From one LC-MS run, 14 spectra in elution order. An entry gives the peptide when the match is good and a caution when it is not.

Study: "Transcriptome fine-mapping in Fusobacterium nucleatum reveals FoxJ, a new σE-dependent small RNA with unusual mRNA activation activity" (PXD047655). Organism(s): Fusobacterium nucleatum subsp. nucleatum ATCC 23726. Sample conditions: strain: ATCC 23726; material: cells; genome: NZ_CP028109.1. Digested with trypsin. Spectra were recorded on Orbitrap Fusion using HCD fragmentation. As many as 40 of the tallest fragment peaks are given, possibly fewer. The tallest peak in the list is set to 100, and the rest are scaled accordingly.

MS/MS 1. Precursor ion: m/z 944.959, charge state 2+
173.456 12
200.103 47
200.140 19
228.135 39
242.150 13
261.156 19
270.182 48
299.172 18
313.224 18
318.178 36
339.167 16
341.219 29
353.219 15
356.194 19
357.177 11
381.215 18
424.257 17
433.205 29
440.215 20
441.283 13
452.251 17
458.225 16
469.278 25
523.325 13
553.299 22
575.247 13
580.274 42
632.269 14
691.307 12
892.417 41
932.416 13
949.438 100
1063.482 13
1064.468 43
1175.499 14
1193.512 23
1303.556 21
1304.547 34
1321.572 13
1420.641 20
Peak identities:
y9	949.438
b3	270.182
internal-AQ	200.103
y10	1064.468
y5	580.274
y8	892.417
internal-QV	228.135
y3	318.178
y12-NH3	1304.547
y4	433.205
b4	341.219
b5	469.278
y11	1193.512
y12-H2O	1303.556
y13	1420.641
y2	261.156
internal-QVQ	356.194
internal-QV-CO	200.140
a4	313.224
internal-AQV	299.172
b5-NH3	452.251
internal-VQE-H2O	339.167
y11-H2O	1175.499
internal-PSQFDG	632.269
internal-PSQFD	575.247
internal-GIA	242.150
a5	441.283
y12	1321.572
y9-NH3	932.416
y6-NH3	691.307
internal-VQE	357.177
Rank 1: VGIAQVQEN(deam)GPSQFDGNK
Assignment confidence: 0.98

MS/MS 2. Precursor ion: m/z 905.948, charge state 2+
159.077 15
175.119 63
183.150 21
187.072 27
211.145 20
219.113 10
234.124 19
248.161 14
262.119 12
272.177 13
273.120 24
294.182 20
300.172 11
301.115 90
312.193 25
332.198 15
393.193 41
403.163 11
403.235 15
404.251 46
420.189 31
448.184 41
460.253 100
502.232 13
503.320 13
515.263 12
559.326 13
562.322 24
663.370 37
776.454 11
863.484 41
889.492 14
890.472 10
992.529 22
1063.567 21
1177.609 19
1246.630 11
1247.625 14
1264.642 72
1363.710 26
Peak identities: none
Rank 1: no peptide assigned

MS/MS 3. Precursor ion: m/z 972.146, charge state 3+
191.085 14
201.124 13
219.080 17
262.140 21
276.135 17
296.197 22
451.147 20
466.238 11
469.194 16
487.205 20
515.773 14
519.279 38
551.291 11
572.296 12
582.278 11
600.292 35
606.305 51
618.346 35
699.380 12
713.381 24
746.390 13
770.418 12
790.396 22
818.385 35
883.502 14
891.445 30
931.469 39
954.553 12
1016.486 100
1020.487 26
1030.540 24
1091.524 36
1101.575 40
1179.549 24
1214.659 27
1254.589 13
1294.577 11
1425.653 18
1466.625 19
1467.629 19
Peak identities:
b11	1101.575
b9	931.469
y5	519.279
y11	1091.524
y6	618.346
y9	891.445
b12	1214.659
y10	1020.487
b10	1030.540
y8	790.396
y2	262.140
y14	1425.653
internal-FQ	276.135
b2	219.080
b10++	515.773
a2	191.085
internal-TV	201.124
b7	746.390
y12	1254.589
b11++	551.291
b9++	466.238
Rank 1: SMIGSK(me)QGQVALFQGNYAETGDVGTVDK
Assignment confidence: 0.80

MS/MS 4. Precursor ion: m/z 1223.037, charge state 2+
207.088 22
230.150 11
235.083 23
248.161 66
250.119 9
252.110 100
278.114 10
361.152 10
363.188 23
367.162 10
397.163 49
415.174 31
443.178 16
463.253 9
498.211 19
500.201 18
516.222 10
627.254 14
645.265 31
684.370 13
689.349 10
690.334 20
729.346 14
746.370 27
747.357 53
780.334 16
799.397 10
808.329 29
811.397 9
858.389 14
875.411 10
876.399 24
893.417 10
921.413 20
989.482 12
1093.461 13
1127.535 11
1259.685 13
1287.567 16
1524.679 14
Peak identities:
b2	252.110
y2	248.161
y7	747.357
b3-H2O	397.163
b3	415.174
b5	645.265
b6	808.329
y8	876.399
b2-NH3	235.083
y3	363.188
y6	690.334
b7	921.413
b4-H2O	498.211
a6	780.334
internal-PTEN(deam)	443.178
y8-H2O	858.389
y7-H2O	729.346
y14	1524.679
b5-H2O	627.254
b9	1093.461
y9	989.482
y2-H2O	230.150
internal-NY	278.114
b4	516.222
a7	893.417
internal-NY-CO	250.119
Rank 1: HNYTEYLGDESFLEGPTEN(deam)TK
Assignment confidence: 0.99

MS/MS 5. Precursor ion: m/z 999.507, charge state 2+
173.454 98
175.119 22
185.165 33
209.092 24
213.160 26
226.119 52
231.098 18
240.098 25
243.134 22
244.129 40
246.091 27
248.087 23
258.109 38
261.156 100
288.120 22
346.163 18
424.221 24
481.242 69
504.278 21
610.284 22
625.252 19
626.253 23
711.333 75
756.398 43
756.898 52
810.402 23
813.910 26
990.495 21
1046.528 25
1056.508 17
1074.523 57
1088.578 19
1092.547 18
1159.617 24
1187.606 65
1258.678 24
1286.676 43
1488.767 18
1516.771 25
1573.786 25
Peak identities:
y2	261.156
y6	711.333
y4	481.242
b10	1187.606
b9	1074.523
y13++ isotope	756.898
y13++	756.398
b11	1286.676
y2-NH3	244.129
b2	258.109
internal-VI-CO	185.165
internal-VI	213.160
y14++	813.910
b14	1573.786
b2-H2O	240.098
a9	1046.528
b13	1516.771
a11	1258.678
y3	424.221
a10	1159.617
y7	810.402
y5	610.284
internal-TEG	288.120
precursor-NH3++	990.495
internal-TE	231.098
a13	1488.767
b9-H2O	1056.508
Rank 1: EQLN(deam)GREFVIVTEGYNK at M+1
Assignment confidence: 0.90

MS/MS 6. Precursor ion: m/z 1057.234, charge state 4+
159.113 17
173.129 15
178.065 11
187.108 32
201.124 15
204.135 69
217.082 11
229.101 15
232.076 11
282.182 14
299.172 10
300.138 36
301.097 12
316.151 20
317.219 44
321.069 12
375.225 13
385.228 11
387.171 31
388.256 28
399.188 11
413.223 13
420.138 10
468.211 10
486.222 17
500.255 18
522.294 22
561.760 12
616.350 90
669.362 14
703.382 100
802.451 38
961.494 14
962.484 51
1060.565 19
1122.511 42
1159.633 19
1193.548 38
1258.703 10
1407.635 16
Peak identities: none
Rank 1: unassigned

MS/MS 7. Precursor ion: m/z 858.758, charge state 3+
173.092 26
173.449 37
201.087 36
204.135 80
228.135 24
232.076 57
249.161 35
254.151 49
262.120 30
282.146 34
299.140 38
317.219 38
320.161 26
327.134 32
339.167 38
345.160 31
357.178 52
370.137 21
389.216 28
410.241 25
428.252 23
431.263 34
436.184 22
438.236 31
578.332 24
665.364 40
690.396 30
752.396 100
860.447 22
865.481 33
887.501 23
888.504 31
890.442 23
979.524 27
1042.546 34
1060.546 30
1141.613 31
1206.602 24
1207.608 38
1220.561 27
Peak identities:
y7	752.396
y2	204.135
b4	357.178
y6	665.364
y11	1207.608
b4-H2O	339.167
y3	317.219
internal-YY-CO	299.140
b2	201.087
y4	431.263
b3-H2O	282.146
y8	865.481
internal-YY	327.134
b5-H2O	438.236
internal-FN	262.120
y9	979.524
internal-GVY	320.161
a2	173.092
internal-NL	228.135
y5	578.332
internal-SSFN	436.184
Rank 1: EAVGVYYVGN(deam)GGTVNNNLSSFNIGK
Assignment confidence: 0.60
Runners-up: EAVGVYYVGNGGTVNNNLSSFNIGK at M+1 0.30
A deamidated peptide is hard to tell from a heavier isotope of the unmodified one.

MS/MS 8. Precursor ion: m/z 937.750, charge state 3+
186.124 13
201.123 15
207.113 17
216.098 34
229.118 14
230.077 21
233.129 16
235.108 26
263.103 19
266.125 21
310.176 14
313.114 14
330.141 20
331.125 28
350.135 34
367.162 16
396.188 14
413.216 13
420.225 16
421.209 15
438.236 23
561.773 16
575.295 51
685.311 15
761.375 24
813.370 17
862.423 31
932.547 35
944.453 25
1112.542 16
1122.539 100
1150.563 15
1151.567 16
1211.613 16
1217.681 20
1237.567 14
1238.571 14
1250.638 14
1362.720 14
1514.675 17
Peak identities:
y8	1122.539
y4	575.295
b2	216.098
internal-SFD	350.135
y6	862.423
internal-SF	235.108
y5	761.375
y3	438.236
internal-HQ	266.125
b3	330.141
internal-FD	263.103
internal-PYTWHQ	813.370
y12	1514.675
internal-SF-CO	207.113
y3-H2O	420.225
y8++	561.773
y3-NH3	421.209
internal-LS	201.123
internal-PYTWH	685.311
b3-NH3	313.114
y2	310.176
y9 isotope	1238.571
y9	1237.567
internal-VE	229.118
Rank 1: TNNVELSFDFEGGYDPYTWHQYK at M+1
Assignment confidence: 0.75
Runners-up: TNN(deam)VELSFDFEGGYDPYTWHQYK 0.10
A deamidated peptide is hard to tell from a heavier isotope of the unmodified one.

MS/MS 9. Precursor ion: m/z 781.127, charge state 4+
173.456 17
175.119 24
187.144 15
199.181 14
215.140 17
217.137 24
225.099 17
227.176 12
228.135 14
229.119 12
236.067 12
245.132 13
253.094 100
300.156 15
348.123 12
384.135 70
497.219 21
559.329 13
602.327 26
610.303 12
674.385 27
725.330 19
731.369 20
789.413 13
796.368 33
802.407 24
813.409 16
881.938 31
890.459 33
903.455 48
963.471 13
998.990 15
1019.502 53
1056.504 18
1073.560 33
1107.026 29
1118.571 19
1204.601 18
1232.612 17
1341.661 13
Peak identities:
b2	253.094
b3	384.135
y8	903.455
b7	796.368
y10	1073.560
y15++	881.938
y19++	1107.026
y5	602.327
y1	175.119
internal-MI-CO	217.137
y7	802.407
b4	497.219
y6	731.369
b6	725.330
y11	1204.601
y18++	1056.504
internal-LT	215.140
a2	225.099
y14++	813.409
internal-LT-CO	187.144
y17++	998.990
internal-LDA	300.156
internal-NI	228.135
internal-IL-CO	199.181
y16++	963.471
internal-MI	245.132
internal-LD	229.119
b5	610.303
internal-IL	227.176
Rank 1: DHMILDALTDAYHNIH(cam)MGITAENIAER
Assignment confidence: 0.40
Runners-up: DHMILDALTDAYH(cam)NIHMGITAENIAER 0.30
Positional isomers that this scan does not fully resolve.

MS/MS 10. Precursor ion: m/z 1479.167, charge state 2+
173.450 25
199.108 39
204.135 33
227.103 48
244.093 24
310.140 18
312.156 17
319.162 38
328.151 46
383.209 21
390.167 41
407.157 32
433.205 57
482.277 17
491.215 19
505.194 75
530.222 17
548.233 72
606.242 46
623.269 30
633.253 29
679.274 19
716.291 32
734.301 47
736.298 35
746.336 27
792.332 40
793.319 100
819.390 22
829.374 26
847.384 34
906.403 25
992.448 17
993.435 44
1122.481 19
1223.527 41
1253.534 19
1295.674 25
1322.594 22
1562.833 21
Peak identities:
y8	793.319
internal-PEYD	505.194
y5	548.233
y4	433.205
internal-PE	227.103
b6	734.301
b3	328.151
b5	606.242
y10	993.435
internal-PEY	390.167
y12	1223.527
b2	199.108
y3	319.162
y7	736.298
b7	847.384
y2	204.135
b6-H2O	716.291
internal-YDQ	407.157
internal-PEYDQ	633.253
internal-PEYDQL	746.336
b7-H2O	829.374
y9	906.403
internal-DQ	244.093
y13	1322.594
a7	819.390
internal-PVW	383.209
y11	1122.481
b4	491.215
b11	1253.534
y6	679.274
b3-H2O	310.140
internal-PVWV	482.277
internal-DPV	312.156
y5-H2O	530.222
Rank 1: TPEYDQLFSGDPVWVTESIGGMN(deam)NDGK
Assignment confidence: 0.85
Runners-up: TPEYDQLFSGDPVWVTESIGGMNN(deam)DGK 0.15
Positional isomers that this scan does not fully resolve.

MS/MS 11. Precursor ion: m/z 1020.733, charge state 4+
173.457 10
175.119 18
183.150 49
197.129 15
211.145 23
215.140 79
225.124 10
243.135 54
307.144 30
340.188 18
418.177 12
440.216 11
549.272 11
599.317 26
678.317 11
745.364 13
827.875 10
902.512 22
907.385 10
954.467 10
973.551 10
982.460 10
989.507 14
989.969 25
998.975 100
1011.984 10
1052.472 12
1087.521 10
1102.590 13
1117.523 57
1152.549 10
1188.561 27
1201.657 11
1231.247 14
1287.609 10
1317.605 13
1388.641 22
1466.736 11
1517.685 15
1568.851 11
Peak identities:
a2	215.140
y9	1117.523
b2	243.135
internal-PI-CO	183.150
y2	307.144
y10	1188.561
internal-PI	211.145
y12	1388.641
internal-PIE	340.188
y13	1517.685
y11	1317.605
y3-H2O	418.177
y4	549.272
y5	678.317
internal-PLND	440.216
b2-H2O	225.124
y14++	827.875
y7	907.385
Rank 1: EIFPIESSN(deam)GDVRLEYIGYELHEAEAPLNDELEC(cam)K
Assignment confidence: 0.60
Runners-up: EIFPIESSNGDVRLEYIGYELHEAEAPLNDELEC(cam)K at M+1 0.05
A deamidated peptide is hard to tell from a heavier isotope of the unmodified one.

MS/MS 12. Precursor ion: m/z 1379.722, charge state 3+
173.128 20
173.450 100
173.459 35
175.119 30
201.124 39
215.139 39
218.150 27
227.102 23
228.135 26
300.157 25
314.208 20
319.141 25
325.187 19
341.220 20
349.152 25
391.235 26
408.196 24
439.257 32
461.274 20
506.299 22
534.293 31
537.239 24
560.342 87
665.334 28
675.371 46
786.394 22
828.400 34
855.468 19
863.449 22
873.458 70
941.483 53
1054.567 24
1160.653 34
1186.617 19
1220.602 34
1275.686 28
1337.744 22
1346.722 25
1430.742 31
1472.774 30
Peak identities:
y6	560.342
b7	941.483
y7	675.371
y2-NH3	201.124
y12	1160.653
b6	828.400
b4	534.293
b5	665.334
y2	218.150
internal-YEIM	537.239
b8	1054.567
internal-IMY	408.196
a4	506.299
y9	863.449
y3-NH3	314.208
internal-IIN	341.220
internal-INP	325.187
Rank 1: KYEIMYIINPTVLEEGREELVNQVNALLTSN(deam)GATIAK at M+2
Assignment confidence: 0.90

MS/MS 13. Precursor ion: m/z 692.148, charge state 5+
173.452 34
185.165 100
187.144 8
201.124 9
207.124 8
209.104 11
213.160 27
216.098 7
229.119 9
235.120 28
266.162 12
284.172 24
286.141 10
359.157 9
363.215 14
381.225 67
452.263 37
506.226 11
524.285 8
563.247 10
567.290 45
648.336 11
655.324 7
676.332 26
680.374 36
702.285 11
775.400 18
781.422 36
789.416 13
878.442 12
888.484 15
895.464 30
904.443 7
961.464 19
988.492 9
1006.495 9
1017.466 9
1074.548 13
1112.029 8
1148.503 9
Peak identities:
a2	185.165
y3	381.225
y5	567.290
y4	452.263
y7	781.422
y6	680.374
y8	895.464
internal-PH	235.120
b2	213.160
y2	284.172
y17-NH3++	961.464
b7	775.400
b8	888.484
y3-H2O	363.215
y2-H2O	266.162
y8-NH3	878.442
internal-HA	209.104
internal-N(deam)DKF	506.226
internal-VEG	286.141
internal-LN(deam)	229.119
internal-N(deam)DK	359.157
internal-LN(deam)-CO	201.124
y9-NH3	1006.495
internal-PH-CO	207.124
internal-TN	216.098
Rank 1: VLN(deam)DKFGIVEGLMTTIHAYTNDQNTLDAPHK
Assignment confidence: 0.80

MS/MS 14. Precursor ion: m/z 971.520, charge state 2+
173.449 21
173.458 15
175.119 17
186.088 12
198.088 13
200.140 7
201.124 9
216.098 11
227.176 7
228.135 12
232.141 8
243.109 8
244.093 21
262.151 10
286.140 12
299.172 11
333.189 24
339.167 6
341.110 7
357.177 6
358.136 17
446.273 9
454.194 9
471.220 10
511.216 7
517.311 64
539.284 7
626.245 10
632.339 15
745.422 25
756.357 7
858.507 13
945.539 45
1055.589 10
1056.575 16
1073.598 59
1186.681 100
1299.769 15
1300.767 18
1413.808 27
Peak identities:
y11	1186.681
y5	517.311
y10	1073.598
y9	945.539
y13	1413.808
y7	745.422
y3	333.189
internal-N(deam)Q	244.093
y12 isotope	1300.767
internal-N(deam)QN	358.136
y1	175.119
y10-NH3	1056.575
y6	632.339
y12	1299.769
y8	858.507
internal-QS-H2O	198.088
b3	286.140
internal-NI	228.135
internal-QS	216.098
y10-H2O	1055.589
b6-NH3	626.245
y2	262.151
internal-LN(deam)QN	471.220
internal-SI	201.124
y4	446.273
internal-QN	243.109
internal-II	227.176
b5-H2O	511.216
b7	756.357
internal-NI-CO	200.140
internal-LN(deam)Q	357.177
Rank 1: DGLN(deam)QNIIQSILDAIASR
Assignment confidence: 0.90
Runners-up: DGLNQ(deam)NIIQSILDAIASR 0.05
Positional isomers that this scan does not fully resolve.